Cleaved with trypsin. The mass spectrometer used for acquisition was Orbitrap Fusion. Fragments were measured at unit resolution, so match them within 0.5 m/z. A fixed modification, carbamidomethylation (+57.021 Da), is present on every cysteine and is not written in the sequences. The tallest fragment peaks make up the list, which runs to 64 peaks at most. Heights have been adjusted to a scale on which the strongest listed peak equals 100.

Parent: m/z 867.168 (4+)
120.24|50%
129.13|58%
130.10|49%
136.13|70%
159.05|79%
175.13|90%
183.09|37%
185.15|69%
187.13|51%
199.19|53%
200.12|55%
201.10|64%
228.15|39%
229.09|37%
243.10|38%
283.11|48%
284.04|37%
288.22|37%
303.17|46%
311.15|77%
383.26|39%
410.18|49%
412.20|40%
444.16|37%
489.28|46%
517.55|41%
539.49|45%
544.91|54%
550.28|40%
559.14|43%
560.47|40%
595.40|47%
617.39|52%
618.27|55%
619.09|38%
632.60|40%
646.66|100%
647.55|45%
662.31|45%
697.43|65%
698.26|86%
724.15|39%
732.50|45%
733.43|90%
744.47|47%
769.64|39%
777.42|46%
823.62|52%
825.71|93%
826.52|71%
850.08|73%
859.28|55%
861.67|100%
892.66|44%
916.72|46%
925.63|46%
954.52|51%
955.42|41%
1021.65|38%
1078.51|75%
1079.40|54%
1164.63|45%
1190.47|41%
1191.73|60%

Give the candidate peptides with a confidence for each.
YFVVTQWESEEAFQAWATGPAIEAHKGEQR (prob. 0.99)

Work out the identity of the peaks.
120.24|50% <immonium F>
129.13|58% <?>
130.10|49% <?>
136.13|70% <immonium Y>
159.05|79% <immonium W>
175.13|90% <y1>
183.09|37% <?>
185.15|69% <?>
187.13|51% <?>
199.19|53% <?>
200.12|55% <?>
201.10|64% <?>
228.15|39% <?>
229.09|37% <?>
243.10|38% <?>
283.11|48% <a2>
284.04|37% <?>
288.22|37% <?>
303.17|46% <y2>
311.15|77% <b2>
383.26|39% <?>
410.18|49% <b3>
412.20|40% <?>
444.16|37% <?>
489.28|46% <y4>
517.55|41% <?>
539.49|45% <?>
544.91|54% <?>
550.28|40% <?>
559.14|43% <?>
560.47|40% <?>
595.40|47% <?>
617.39|52% <y5>
618.27|55% <?>
619.09|38% <?>
632.60|40% <?>
646.66|100% <?>
647.55|45% <?>
662.31|45% <?>
697.43|65% <?>
698.26|86% <?>
724.15|39% <?>
732.50|45% <?>
733.43|90% <?>
744.47|47% <?>
769.64|39% <?>
777.42|46% <?>
823.62|52% <?>
825.71|93% <?>
826.52|71% <?>
850.08|73% <?>
859.28|55% <?>
861.67|100% <y16^2>
892.66|44% <?>
916.72|46% <?>
925.63|46% <y17^2>
954.52|51% <y8>
955.42|41% <?>
1021.65|38% <?>
1078.51|75% <?>
1079.40|54% <?>
1164.63|45% <b20^2>
1190.47|41% <?>
1191.73|60% <?>

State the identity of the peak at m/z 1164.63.
The m/z 1164.63 peak is b20^2, meaning the first 20 residues (YFVVTQWESEEAFQAWATGP), charge 2+.

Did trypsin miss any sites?
1; cleavage was missed after K26.

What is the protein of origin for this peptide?
Antibiotic biosynthesis monooxygenase (MSMEI_5928, I7GFE7), residues 51 to 80.

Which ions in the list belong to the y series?
y1, y2, y4, y5, y8, y16 and y17.